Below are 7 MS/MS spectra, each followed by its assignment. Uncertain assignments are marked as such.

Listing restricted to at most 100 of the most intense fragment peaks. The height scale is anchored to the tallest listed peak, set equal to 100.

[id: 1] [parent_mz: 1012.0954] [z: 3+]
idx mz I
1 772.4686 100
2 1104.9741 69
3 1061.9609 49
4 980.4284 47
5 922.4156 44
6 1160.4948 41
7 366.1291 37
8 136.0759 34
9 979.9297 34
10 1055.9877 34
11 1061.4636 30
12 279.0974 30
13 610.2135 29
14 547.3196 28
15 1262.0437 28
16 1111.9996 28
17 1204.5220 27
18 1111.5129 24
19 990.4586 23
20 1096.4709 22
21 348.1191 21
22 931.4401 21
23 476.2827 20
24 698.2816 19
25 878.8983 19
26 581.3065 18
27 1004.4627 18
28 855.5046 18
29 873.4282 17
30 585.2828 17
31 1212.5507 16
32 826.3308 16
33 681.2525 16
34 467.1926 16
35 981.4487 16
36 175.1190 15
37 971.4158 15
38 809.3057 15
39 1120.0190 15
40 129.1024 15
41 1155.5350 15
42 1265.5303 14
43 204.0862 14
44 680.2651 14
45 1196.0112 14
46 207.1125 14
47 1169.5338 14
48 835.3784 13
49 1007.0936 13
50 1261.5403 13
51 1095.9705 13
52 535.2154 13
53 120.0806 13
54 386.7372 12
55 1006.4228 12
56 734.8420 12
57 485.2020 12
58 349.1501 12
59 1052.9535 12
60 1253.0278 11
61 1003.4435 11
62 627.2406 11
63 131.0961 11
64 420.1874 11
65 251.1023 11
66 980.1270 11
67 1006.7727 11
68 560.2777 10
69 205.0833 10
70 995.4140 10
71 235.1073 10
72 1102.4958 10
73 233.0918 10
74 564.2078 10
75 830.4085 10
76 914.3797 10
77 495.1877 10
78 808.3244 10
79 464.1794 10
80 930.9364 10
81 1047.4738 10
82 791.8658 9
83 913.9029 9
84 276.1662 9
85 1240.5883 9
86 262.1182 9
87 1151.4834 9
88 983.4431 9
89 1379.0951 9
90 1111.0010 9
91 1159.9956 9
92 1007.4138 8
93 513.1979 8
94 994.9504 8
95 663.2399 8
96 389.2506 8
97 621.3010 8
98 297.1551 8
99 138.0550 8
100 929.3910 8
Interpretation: YDSFNAQSYDSSSNNNASET[Phospho]PKASLTR - probable, 90%; YDSFNAQSYDSSSNNNAS[Phospho]ETPKASLTR - outside chance, 5%
Too few site-determining ions to place the modification firmly.
Fragment matches for the first candidate: 120.0806 imm. F; 136.0759 imm. Y; 175.1190 y1; 207.1125 int. SF-CO; 235.1073 int. SF; 251.1023 a2; 262.1182 int. FN; 276.1662 y2; 279.0974 b2; 348.1191 b3-H2O; 349.1501 int. SFN; 366.1291 b3; 386.7372 y7^2+; 389.2506 y3; 420.1874 int. SFNA; 464.1794 int. DSFN; 476.2827 y4; 485.2020 a4; 495.1877 b4-H2O; 513.1979 b4; 547.3196 y5; 585.2828 y10^2+; 610.2135 b5-NH3; 627.2406 b5; 680.2651 b6-H2O; 681.2525 b6-NH3; 698.2816 b6; 734.8420 y13^2+; 772.4686 y7; 791.8658 y14^2+; 808.3244 b7-H2O; 809.3057 b7-NH3; 826.3308 b7; 835.3784 y15^2+; 855.5046 y8-H3PO4; 873.4282 y17-H3PO4^2+; 878.8983 y16^2+; 913.9029 y17-NH3^2+; 922.4156 y17^2+; 930.9364 y18-H3PO4^2+; 931.4401 y18-H3PO4^2+ M+1; 971.4158 y18-NH3^2+; 979.9297 y18^2+; 980.4284 y18^2+ M+1; 1006.4228 precursor-NH3^3+; 1006.7727 precursor-NH3^3+ M+1; 1007.0936 precursor-NH3^3+ M+2; 1007.4138 precursor-NH3^3+ M+3; 1052.9535 y19-NH3^2+; 1055.9877 y20-H3PO4^2+; 1061.4636 y19^2+; 1061.9609 y19^2+ M+1; 1095.9705 y20-H2O^2+; 1096.4709 y20-NH3^2+; 1104.9741 y20^2+; 1120.0190 y21-H3PO4^2+; 1155.5350 y22-H3PO4^2+; 1159.9956 y21-H2O^2+; 1160.4948 y21-NH3^2+; 1196.0112 y22-NH3^2+; 1204.5220 y22^2+; 1212.5507 y23-H3PO4^2+; 1240.5883 y11; 1253.0278 y23-NH3^2+; 1261.5403 y23^2+; 1262.0437 y23^2+ M+1

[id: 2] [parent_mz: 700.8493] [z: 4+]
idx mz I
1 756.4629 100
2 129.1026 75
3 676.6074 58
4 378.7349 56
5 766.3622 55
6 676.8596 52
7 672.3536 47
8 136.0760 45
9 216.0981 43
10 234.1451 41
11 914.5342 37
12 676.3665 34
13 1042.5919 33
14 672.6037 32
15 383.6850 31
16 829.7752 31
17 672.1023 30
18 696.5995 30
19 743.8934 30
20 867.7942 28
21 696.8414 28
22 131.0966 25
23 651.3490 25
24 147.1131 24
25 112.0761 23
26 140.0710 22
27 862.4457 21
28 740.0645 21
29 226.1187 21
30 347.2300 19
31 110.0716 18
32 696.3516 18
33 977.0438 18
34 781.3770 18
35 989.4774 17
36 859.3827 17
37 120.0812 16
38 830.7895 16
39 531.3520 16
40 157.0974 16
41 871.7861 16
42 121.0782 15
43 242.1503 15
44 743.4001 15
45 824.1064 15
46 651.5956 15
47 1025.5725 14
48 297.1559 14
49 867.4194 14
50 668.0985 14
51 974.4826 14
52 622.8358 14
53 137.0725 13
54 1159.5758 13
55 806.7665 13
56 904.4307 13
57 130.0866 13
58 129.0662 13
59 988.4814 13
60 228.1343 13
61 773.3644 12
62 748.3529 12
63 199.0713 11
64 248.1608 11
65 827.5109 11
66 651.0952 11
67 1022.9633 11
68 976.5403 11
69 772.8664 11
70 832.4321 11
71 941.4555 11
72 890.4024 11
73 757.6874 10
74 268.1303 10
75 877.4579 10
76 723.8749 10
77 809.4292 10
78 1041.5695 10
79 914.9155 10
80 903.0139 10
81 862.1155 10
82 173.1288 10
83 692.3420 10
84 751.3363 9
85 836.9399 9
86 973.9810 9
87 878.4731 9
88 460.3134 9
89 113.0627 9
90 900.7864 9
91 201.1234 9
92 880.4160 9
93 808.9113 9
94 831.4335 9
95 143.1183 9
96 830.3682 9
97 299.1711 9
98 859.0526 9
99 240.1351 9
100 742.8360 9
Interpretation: TNSS[Phospho]LHEFGNKLNHVQSAPQALLSK - uncertain, 55%; TNS[Phospho]SLHEFGNKLNHVQSAPQALLSK - uncertain, 45%
Too few site-determining ions to place the modification firmly.
Fragment matches for the first candidate: 110.0716 imm. H; 120.0812 imm. F; 129.1026 y1-H2O; 130.0866 y1-NH3; 147.1131 y1; 199.0713 b2-NH3; 216.0981 b2; 234.1451 y2; 297.1559 int. APQ; 347.2300 y3; 378.7349 y7^2+; 460.3134 y4; 531.3520 y5; 696.3516 precursor-H2O^4+; 696.5995 precursor-NH3^4+; 696.8414 precursor-NH3^4+ M+1; 740.0645 y20^3+; 751.3363 b7-H3PO4; 756.4629 y7; 781.3770 b14-H3PO4^2+; 830.3682 b14^2+; 903.0139 y17^2+; 914.5342 y9; 973.9810 b18-H3PO4^2+; 974.4826 b18-H3PO4^2+ M+1; 976.5403 y18^2+; 977.0438 y18^2+ M+1; 1022.9633 b18^2+; 1025.5725 y10-NH3; 1042.5919 y10

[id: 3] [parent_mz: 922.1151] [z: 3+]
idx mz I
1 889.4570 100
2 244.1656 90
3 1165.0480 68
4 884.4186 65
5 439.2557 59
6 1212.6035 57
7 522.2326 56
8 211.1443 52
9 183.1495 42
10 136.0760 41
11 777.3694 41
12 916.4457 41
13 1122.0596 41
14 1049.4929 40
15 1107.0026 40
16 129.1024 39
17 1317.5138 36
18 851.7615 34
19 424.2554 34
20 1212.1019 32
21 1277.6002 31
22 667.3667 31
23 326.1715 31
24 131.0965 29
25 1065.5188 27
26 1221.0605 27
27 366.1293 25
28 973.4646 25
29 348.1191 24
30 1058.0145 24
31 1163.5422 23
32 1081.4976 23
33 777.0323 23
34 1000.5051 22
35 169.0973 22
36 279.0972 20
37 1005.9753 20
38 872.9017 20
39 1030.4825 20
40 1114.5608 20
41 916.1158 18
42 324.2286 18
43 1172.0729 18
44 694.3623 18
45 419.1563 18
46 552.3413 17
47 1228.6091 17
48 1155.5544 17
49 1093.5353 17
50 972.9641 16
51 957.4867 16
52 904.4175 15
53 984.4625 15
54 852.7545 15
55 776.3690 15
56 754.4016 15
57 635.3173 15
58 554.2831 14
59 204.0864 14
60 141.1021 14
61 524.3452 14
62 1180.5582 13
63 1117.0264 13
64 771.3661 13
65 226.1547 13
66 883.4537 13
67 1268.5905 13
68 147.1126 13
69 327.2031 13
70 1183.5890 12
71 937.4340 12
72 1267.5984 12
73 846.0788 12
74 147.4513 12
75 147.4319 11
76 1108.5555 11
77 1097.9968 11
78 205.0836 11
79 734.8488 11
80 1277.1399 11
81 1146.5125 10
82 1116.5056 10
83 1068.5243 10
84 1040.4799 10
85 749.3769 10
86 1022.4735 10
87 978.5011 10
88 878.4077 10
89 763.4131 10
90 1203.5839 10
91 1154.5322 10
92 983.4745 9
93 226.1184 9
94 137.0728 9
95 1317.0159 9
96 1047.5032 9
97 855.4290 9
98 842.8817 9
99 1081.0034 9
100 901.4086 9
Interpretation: LPLDIDSPTKSENSSSDSQKLPT[Phospho]PK - secure, 99%
Fragment matches: 129.1024 y1-H2O; 147.1126 y1; 183.1495 a2; 204.0864 y3-H2O^2+; 211.1443 b2; 226.1547 y2-H2O; 244.1656 y2; 324.2286 b3; 326.1715 int. PLD; 327.2031 y3-H3PO4; 424.2554 y4-H3PO4; 439.2557 b4; 522.2326 y4; 524.3452 a5; 552.3413 b5; 554.2831 int. PLDID; 635.3173 y5; 667.3667 b6; 734.8488 y13^2+; 749.3769 b14^2+; 754.4016 b7; 763.4131 y6; 842.8817 y15^2+; 884.4186 y24^3+; 889.4570 precursor-H3PO4^3+; 916.1158 precursor-H2O^3+; 916.4457 precursor-NH3^3+; 937.4340 b18^2+; 978.5011 y8; 1000.5051 y19-H3PO4^2+; 1005.9753 y18^2+; 1040.4799 y19-H2O^2+; 1049.4929 y19^2+; 1058.0145 y20-H3PO4^2+; 1065.5188 b20^2+; 1093.5353 y9; 1097.9968 y20-H2O^2+; 1107.0026 y20^2+; 1114.5608 y21-H3PO4^2+; 1122.0596 b21^2+; 1154.5322 y21-H2O^2+; 1163.5422 y21^2+; 1172.0729 y22-H3PO4^2+; 1180.5582 y10; 1212.1019 b23-H3PO4^2+; 1212.6035 b23-H3PO4^2+ M+1; 1221.0605 y22^2+; 1228.6091 y23-H3PO4^2+; 1267.5984 y11; 1268.5905 y23-H2O^2+; 1277.1399 y24-H3PO4^2+; 1277.6002 y23^2+

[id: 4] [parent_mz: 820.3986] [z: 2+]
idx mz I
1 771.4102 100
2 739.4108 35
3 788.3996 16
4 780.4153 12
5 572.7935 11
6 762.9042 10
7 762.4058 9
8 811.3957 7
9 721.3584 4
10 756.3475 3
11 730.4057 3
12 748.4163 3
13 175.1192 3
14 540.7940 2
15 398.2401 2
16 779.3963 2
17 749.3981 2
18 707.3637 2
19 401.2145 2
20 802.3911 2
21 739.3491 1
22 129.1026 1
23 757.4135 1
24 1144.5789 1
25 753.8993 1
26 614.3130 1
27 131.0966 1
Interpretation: unknown

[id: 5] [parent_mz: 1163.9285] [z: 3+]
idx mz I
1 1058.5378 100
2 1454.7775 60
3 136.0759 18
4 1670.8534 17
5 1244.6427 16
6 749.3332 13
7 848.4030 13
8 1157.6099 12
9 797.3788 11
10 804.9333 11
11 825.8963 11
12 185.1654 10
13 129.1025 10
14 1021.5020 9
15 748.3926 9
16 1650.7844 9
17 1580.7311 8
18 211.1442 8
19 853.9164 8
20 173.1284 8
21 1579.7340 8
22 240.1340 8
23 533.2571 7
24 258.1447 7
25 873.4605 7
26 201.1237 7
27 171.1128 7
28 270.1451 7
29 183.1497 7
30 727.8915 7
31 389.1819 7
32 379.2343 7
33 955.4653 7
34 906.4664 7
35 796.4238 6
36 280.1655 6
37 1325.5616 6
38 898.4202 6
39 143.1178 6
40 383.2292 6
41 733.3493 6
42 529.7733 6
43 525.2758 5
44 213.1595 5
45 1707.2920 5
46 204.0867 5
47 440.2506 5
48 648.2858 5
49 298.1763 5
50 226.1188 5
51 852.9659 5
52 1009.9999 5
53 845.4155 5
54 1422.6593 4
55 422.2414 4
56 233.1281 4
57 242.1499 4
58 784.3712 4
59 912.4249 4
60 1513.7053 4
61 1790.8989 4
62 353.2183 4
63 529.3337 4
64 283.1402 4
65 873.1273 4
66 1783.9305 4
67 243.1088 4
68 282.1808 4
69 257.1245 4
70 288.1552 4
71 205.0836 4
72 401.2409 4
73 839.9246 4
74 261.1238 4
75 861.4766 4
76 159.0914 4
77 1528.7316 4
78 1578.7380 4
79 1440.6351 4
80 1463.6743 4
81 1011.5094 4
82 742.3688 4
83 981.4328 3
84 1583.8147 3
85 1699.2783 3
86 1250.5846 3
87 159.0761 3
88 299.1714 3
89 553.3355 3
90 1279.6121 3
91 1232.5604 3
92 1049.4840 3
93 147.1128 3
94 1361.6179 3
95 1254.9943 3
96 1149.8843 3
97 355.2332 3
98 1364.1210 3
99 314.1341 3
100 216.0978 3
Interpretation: LSSIKS[Phospho]PLDTTNQQLISEPLSVPIVTDEEQK - secure, 98%
Fragment matches: 129.1025 y1-H2O; 147.1128 y1; 173.1284 a2; 183.1497 int. PL-CO; 185.1654 int. IV-CO; 201.1237 b2; 211.1442 int. PL; 213.1595 int. IV; 216.0978 int. TN; 242.1499 int. QL; 243.1088 int. NQ; 257.1245 int. QQ; 258.1447 y2-NH3; 270.1451 b3-H2O; 280.1655 int. PLS-H2O; 288.1552 b3; 298.1763 int. PLS; 314.1341 int. SEP; 355.2332 int. QLI; 383.2292 b4-H2O; 401.2409 b4; 529.3337 b5; 529.7733 y9^2+; 533.2571 y4; 648.2858 y5; 727.8915 y13^2+; 733.3493 b13^2+; 748.3926 b14-H3PO4^2+; 749.3332 y6; 797.3788 b14^2+; 804.9333 b15-H3PO4^2+; 845.4155 b15-NH3^2+; 848.4030 y7; 853.9164 b15^2+; 861.4766 b16-H3PO4^2+; 906.4664 b8; 1009.9999 b18-NH3^2+; 1021.5020 b9; 1058.5378 y9; 1157.6099 y10; 1244.6427 y11; 1454.7775 y13; 1583.8147 y14; 1670.8534 y15; 1783.9305 y16

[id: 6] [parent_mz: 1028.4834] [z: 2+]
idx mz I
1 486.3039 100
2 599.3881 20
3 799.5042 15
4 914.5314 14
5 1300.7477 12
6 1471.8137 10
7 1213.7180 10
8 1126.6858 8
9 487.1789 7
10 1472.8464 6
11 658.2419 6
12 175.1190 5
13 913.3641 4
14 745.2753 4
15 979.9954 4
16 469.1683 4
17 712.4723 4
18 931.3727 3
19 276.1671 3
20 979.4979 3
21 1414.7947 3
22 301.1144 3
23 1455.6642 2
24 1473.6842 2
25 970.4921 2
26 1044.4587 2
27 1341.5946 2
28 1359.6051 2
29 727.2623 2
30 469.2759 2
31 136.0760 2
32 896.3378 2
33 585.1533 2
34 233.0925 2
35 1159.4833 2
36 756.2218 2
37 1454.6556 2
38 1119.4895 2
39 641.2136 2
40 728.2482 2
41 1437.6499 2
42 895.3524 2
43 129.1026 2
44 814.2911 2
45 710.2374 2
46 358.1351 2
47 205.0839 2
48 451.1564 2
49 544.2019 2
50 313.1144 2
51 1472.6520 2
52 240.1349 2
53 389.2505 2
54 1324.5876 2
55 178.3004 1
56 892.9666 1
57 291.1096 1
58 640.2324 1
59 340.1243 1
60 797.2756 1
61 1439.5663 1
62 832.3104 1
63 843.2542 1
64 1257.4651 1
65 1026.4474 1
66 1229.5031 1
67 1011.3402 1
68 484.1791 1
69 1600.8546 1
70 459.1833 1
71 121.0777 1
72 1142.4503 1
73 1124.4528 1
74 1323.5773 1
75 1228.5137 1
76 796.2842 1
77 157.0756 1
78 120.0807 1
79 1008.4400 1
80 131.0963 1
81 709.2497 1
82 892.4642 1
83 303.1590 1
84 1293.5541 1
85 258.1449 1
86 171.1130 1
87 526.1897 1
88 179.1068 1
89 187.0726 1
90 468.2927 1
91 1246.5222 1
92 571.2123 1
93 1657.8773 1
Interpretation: SSGS[Phospho]GEGNSSVLDSIIPLTR - uncertain, 60%; S[Phospho]SGSGEGNSSVLDSIIPLTR - outside chance, 20%; SS[Phospho]GSGEGNSSVLDSIIPLTR - outside chance, 15%
Too few site-determining ions to place the modification firmly.
Fragment matches for the first candidate: 175.1190 y1; 187.0726 int. GE; 276.1671 y2; 301.1144 b4-H3PO4; 358.1351 b5-H3PO4; 389.2505 y3; 468.2927 y4-H2O; 469.2759 y4-NH3; 486.3039 y4; 487.1789 b6-H3PO4; 544.2019 b7-H3PO4; 585.1533 b6; 599.3881 y5; 658.2419 b8-H3PO4; 712.4723 y6; 745.2753 b9-H3PO4; 756.2218 b8; 799.5042 y7; 832.3104 b10-H3PO4; 843.2542 b9; 892.4642 y18-H3PO4^2+; 892.9666 y18-H3PO4^2+ M+1; 914.5314 y8; 931.3727 b11-H3PO4; 979.4979 precursor-H3PO4^2+; 979.9954 precursor-H3PO4^2+ M+1; 1011.3402 b11-H2O; 1044.4587 b12-H3PO4; 1126.6858 y10; 1159.4833 b13-H3PO4; 1213.7180 y11; 1246.5222 b14-H3PO4; 1257.4651 b13; 1300.7477 y12; 1359.6051 b15-H3PO4; 1414.7947 y13; 1439.5663 b15-H2O; 1471.8137 y14; 1600.8546 y15; 1657.8773 y16

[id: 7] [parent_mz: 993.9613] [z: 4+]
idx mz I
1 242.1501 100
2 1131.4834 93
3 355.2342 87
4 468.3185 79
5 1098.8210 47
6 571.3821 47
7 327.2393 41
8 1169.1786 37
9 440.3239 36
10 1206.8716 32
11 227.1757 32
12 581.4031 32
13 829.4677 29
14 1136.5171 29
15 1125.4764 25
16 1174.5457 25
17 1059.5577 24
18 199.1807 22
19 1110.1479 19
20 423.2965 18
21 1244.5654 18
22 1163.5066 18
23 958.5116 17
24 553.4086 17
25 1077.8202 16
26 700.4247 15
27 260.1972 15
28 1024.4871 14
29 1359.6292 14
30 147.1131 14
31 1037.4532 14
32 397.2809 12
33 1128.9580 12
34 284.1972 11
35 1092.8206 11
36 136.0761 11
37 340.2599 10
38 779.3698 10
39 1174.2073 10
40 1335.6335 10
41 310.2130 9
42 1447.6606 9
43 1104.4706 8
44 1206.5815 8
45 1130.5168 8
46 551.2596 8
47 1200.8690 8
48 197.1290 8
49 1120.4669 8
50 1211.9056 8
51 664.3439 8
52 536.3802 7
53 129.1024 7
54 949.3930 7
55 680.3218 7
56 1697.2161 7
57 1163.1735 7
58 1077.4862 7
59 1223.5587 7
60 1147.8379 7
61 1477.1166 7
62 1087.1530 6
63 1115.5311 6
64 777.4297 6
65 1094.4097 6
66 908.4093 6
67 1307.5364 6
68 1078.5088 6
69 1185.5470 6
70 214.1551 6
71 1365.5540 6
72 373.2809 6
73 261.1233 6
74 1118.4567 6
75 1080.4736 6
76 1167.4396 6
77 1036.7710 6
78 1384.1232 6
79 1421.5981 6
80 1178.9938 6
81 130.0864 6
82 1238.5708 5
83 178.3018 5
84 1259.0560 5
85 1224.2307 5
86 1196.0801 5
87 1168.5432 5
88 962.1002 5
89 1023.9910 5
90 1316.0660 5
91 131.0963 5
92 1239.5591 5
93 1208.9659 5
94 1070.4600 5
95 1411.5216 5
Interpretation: AGIILLPSTHQLDEEVTEEHS[Phospho]EEEM[Oxidation]TEEEPTLLK - favoured, 70%; AGIILLPSTHQLDEEVT[Phospho]EEHSEEEM[Oxidation]TEEEPTLLK - outside chance, 30%
Too few site-determining ions to place the modification firmly.
Fragment matches for the first candidate: 129.1024 y1-H2O; 130.0864 y1-NH3; 147.1131 y1; 199.1807 int. II-CO; 214.1551 a3; 227.1757 int. II; 242.1501 b3; 260.1972 y2; 284.1972 int. GII; 327.2393 a4; 340.2599 int. IIL; 355.2342 b4; 373.2809 y3; 397.2809 int. GIIL; 440.3239 a5; 468.3185 b5; 551.2596 int. PSTHQ; 553.4086 a6; 571.3821 y5; 581.4031 b6; 664.3439 int. PSTHQL; 700.4247 y6; 829.4677 y7; 949.3930 y15^2+; 958.5116 y8; 1059.5577 y9; 1128.9580 y18^2+; 1131.4834 y28^3+; 1169.1786 y29^3+; 1206.8716 y30^3+; 1244.5654 y31^3+; 1307.5364 y21^2+; 1316.0660 y22-H3PO4^2+; 1335.6335 y11; 1384.1232 b24^2+; 1421.5981 y23^2+; 1447.6606 y12-NH3; 1477.1166 y24-NH3^2+

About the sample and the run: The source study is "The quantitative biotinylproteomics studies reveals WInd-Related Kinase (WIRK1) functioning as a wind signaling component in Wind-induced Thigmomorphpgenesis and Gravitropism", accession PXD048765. This one is from Arabidopsis thaliana. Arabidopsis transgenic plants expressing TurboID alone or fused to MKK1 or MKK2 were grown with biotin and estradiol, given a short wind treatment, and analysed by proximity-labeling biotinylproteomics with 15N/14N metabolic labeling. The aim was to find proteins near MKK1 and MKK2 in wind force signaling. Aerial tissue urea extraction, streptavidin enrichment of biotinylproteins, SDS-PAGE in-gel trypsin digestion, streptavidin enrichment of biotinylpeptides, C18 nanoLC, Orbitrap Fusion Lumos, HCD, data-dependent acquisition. Note that the instrument was Orbitrap Fusion Lumos.